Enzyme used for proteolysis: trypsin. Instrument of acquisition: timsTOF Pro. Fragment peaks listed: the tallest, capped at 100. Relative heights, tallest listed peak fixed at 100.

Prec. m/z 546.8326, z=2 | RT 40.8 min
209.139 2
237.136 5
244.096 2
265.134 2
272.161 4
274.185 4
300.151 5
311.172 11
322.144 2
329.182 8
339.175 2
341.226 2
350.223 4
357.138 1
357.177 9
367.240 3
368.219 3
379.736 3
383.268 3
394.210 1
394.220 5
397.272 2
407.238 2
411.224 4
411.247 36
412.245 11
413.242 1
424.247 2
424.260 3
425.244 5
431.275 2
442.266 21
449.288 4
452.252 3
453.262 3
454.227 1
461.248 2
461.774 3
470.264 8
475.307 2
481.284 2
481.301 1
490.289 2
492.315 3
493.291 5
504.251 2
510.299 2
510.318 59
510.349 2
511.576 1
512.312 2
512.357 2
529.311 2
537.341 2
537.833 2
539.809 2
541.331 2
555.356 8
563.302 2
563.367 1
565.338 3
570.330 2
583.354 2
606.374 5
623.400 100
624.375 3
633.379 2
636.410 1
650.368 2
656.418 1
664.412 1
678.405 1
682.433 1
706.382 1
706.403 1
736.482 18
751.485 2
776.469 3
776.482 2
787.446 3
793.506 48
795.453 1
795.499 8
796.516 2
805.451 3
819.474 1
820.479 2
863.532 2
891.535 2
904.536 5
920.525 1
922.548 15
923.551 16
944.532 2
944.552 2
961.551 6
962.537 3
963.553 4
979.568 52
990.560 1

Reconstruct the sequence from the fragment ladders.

The neutral mass of the precursor (m/z 546.8326, 2+) is 1091.651 Da.

The y series goes from the C-terminus, and its starting value is water plus a proton (19.018):
y2 274.185: +255.167 = a mass that would fit R + V
y3 411.247: +137.062 = H
y4 510.318: +99.071 = V
y5 623.400: +113.082 = L/I
y6 736.482: +113.082 = L/I
y7 793.506: +57.024 = G
y8 922.548: +129.042 = E
y9 979.568: +57.020 = G
How far from the last y ion to MH+? 113.09 = L/I

b ions: N-terminus first, starting mass one proton (1.007):
b? 357.177: +356.170 = a gap, not read here
b? 470.264: +113.087 = L/I
b? 819.474: +349.210 = a gap, not read here
Delta mass, final b ion to full peptide (MH+ minus water): 255.17 = a mass that would fit R + V

The steps fix LGEGLLVH<255.167>, where a mass stands for residues that they leave open. Leu and Ile weigh the same, so both are written L.

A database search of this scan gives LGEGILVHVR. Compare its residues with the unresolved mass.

Gap 255.167 -> VR (255.170)
Calculated mass 1091.645 Da; observed 1091.651 Da.

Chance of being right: 99%
Annotated peaks:
y5	623.40
y4	510.32
y9	979.57
y7	793.51
y3	411.25
a5	442.27
y6	736.48
y8 isotope	923.55
y8	922.55
b4	357.18
b5	470.26
a4	329.18
y9-H2O	961.55
y5-NH3	606.37
y8-H2O	904.54
y3-NH3	394.22
y4-NH3	493.29
internal VH	237.14
y2	274.19
internal LVHV	449.29
a3	272.16
b6-H2O	565.34
b5-H2O	452.25
y8-NH3++	453.26
internal GILV	383.27
y9-NH3	962.54
y8++	461.77
y9++	490.29
internal VH-CO	209.14
y7-NH3	776.48
y9-H2O++	481.28
b8 isotope	820.48
b8	819.47
internal EGIL	413.24